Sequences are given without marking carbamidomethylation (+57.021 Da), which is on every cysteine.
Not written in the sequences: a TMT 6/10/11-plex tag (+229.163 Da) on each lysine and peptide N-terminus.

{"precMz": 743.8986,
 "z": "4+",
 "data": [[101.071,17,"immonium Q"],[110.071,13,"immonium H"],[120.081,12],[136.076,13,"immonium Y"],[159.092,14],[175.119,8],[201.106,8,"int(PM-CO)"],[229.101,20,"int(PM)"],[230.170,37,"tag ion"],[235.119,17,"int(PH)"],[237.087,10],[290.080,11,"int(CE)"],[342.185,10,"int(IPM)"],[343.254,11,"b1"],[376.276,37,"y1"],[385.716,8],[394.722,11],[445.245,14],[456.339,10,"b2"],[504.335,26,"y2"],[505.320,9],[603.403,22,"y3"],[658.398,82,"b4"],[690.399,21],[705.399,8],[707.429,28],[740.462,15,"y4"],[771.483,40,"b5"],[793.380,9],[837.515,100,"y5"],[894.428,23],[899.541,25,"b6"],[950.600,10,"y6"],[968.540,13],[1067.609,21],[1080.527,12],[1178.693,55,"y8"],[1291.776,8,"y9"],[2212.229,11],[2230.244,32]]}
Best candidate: IISDLQQSCEYDIPMLPHVQK
Assignment confidence: 0.99
Formula: C126[13C]8H216N30[15N]2O39S2 | Calculated mass: 2971.5553 Da | Precursor error: +3.4 ppm | Share of listed intensity explained: 69% | Cleavages seen: 13 of 20 | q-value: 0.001 | Protein: Ras-specific guanine nucleotide-releasing factor RalGPS2 (RALGPS2, Q86X27) | Position in protein: 238-258 | Precursor neutral mass: 2971.565 Da | Residues the ladder does not order: S3-D4, Q7-D12, P14-M15

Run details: Source species: Homo sapiens. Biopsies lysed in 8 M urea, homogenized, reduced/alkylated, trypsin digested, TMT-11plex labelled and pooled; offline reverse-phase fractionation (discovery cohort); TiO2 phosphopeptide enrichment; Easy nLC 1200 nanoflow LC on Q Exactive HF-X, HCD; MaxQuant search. Proteins were digested with trypsin. Instrument used: Q Exactive HF-X. Fragment m/z values are singly charged equivalents where a charge could be assigned, and as recorded otherwise.